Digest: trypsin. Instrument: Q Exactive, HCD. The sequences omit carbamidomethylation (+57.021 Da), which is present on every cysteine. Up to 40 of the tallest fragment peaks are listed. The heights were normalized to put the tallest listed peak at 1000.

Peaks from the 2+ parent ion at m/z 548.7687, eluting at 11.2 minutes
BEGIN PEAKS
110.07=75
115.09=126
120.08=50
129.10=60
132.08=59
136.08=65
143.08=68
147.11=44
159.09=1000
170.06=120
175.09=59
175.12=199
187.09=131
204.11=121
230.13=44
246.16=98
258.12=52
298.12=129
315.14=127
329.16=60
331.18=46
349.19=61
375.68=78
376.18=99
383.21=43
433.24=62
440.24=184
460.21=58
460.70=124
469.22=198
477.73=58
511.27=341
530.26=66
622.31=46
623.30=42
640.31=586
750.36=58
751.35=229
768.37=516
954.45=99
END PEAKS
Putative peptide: AAWQEAGHAR
Confidence in the match: 99%
Chemical formula: C47H69N17O14
Calculated monoisotopic mass: 1095.5210 Da
Precursor error: +1.7 ppm
Share of listed intensity explained: 77%
Backbone bonds with an ion: 8 of 9
Order not fixed by the main ion series: none
What each peak is: y1 = 175.12; y2 = 246.16; y3 = 383.21; y4 = 440.24; y5 = 511.27; y6 = 640.31; y7 = 768.37; y8 = 954.45; y8^2 = 477.73; b2 = 143.08; b3 = 329.16; y6-18 = 622.31; y7-18 = 750.36; y7-17 = 751.35; y7-18^2 = 375.68; y7-17^2 = 376.18; y8-17^2 = 469.22; a2 = 115.09; int. AW-28 = 230.13; int. AW = 258.12; int. WQ = 315.14; imm H = 110.07; imm W = 159.09